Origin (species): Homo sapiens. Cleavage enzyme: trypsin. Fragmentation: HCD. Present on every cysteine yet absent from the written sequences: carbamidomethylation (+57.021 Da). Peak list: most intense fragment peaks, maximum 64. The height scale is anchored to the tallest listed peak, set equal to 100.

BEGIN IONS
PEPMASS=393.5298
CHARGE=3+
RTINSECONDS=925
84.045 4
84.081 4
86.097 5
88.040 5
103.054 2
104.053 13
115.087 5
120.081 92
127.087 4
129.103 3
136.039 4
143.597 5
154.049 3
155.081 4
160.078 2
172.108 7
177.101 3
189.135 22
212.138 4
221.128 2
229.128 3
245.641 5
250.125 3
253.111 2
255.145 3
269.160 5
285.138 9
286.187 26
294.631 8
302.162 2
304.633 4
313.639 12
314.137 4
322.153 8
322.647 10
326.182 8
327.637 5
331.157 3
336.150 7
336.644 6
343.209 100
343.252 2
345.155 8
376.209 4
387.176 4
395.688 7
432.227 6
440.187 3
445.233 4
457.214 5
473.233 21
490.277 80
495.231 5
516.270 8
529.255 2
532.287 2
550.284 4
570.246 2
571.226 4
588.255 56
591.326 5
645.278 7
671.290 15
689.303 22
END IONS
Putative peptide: MR[Methyl]GNDTFGPR[Methyl]
Assignment confidence: very likely
Runners-up: none
Modified residues: methylation on R2 and methylation on R10; Molecular formula: C49H79N17O15S; Theoretical neutral mass: 1177.5662 Da; Error: +1.1 ppm; Backbone bonds with an ion: 7 of 9; From protein: A-kinase anchor protein 8-like (AKAP8L, Q9ULX6); Residues: 170-179; Observed mass: 1177.568 Da; Residues whose order the peaks leave open: M1-R2, G3-N4
Ions assigned: [(88.040, "Imm-D"), (104.053, "Imm-M"), (120.081, "Imm-F"), (127.087, "internal GP-CO"), (143.597, "y2++"), (155.081, "internal GP"), (172.108, "y3++"), (189.135, "y1"), (245.641, "y4++"), (269.160, "y2-NH3"), (285.138, "b2-NH3"), (286.187, "y2"), (294.631, "b5++"), (302.162, "b2"), (326.182, "y3-NH3"), (336.150, "b6-H2O++"), (336.644, "b6-NH3++"), (343.209, "y3"), (345.155, "b6++"), (445.233, "a4"), (457.214, "internal R[Methyl]GND"), (473.233, "b4"), (490.277, "y4"), (570.246, "b5-H2O"), (571.226, "b5-NH3"), (588.255, "b5"), (591.326, "y5"), (671.290, "b6-H2O"), (689.303, "b6")]